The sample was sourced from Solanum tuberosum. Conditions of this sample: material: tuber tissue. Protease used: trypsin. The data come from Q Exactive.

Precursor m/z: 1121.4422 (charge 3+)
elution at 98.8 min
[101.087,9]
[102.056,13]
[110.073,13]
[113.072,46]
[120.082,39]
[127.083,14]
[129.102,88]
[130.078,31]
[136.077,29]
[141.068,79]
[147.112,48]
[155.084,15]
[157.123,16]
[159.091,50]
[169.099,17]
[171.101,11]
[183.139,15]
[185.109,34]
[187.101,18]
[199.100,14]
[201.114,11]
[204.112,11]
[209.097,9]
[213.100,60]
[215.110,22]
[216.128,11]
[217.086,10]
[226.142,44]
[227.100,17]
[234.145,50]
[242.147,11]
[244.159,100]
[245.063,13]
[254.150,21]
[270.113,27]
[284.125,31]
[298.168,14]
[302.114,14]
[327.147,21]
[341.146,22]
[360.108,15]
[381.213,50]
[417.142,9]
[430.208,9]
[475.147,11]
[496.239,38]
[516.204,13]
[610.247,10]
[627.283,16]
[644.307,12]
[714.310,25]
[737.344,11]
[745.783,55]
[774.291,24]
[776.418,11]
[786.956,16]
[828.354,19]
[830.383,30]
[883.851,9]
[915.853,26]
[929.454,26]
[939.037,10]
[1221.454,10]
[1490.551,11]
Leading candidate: VDWDKWVDEDDEPDAGPGDMDM[+15.9949]NSMDFSK (55%); or VDWDKWVDEDDEPDAGPGDM[+15.9949]DMNSMDFSK (45%)
The site of the modification is ambiguous.
Observed mass: 3361.305 Da
Assigned peaks (first sequence):
m/z 147.112: y1+
m/z 234.145: y2+
m/z 381.213: y3+
m/z 496.239: y4+
m/z 627.283: y5+
m/z 714.310: y6+
m/z 828.354: y7+
m/z 1221.454: y10+
m/z 1490.551: y13+
m/z 745.783: y13++
m/z 774.291: y14++
m/z 915.853: y17++
m/z 516.204: b4+
m/z 644.307: b5+
m/z 830.383: b6+
m/z 929.454: b7+
m/z 129.102: y1-H2O+
m/z 610.247: y5-NH3+
m/z 883.851: y17-CH4SO++
m/z 284.125: PDA internal
m/z 341.146: PDAG internal
m/z 417.142: DWD internal
m/z 430.208: WDK internal
m/z 102.056: imm. E
m/z 120.082: imm. F
m/z 159.091: imm. W